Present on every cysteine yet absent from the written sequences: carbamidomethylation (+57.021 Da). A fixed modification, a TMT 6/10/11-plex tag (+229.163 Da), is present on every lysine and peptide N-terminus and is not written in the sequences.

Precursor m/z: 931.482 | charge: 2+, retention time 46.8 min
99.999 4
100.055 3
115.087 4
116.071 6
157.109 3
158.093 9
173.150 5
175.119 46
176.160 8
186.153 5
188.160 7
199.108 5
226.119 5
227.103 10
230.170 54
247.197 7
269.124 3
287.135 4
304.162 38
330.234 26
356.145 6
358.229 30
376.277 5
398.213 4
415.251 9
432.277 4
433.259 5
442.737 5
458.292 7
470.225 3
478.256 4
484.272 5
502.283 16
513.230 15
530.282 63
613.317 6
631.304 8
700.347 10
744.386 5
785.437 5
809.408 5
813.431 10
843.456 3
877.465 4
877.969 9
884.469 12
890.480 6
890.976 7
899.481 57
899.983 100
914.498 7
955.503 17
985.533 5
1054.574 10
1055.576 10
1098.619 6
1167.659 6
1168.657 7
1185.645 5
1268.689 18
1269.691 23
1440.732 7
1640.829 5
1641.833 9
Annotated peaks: 157.109 y1-H2O | 158.093 y1-NH3 | 175.119 y1 | 230.170 whole tag | 287.135 y2-NH3 | 304.162 y2 | 330.234 a1 | 356.145 internal PEE | 358.229 b1 | 415.251 b2 | 502.283 a3 | 513.230 y4-NH3 | 530.282 b3 | 613.317 b4-CH4SO | 631.304 y5 | 700.347 b5-CH4SO | 744.386 y6 | 813.431 b6-CH4SO | 843.456 y7 | 884.469 b7-CH4SO | 899.481 precursor-CH4SO 2+ | 899.983 precursor-CH4SO 2+ isotope | 914.498 y8 | 955.503 b8-CH4SO | 985.533 y9 | 1054.574 b9-CH4SO | 1055.576 b9-CH4SO isotope | 1098.619 y10 | 1167.659 b10-CH4SO | 1168.657 b10-CH4SO isotope | 1185.645 y11 | 1268.689 y12-CH4SO | 1269.691 y12-CH4SO isotope | 1440.732 y14-CH4SO
Call: QGDM(ox)SLAAVLTPEER [confident]
Formula: C75[13C]4H133N20[15N]O28S; Monoisotopic mass: 1860.9454 Da; Protein: EPM2A-interacting protein 1 (Epm2aip1, Q8VEH5); Measured neutral mass: 1860.949 Da

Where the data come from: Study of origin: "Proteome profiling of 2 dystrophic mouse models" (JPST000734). This sample is of Mus musculus origin. The proteins were cleaved with trypsin. Fragment spectra were generated by HCD and measured on Q Exactive.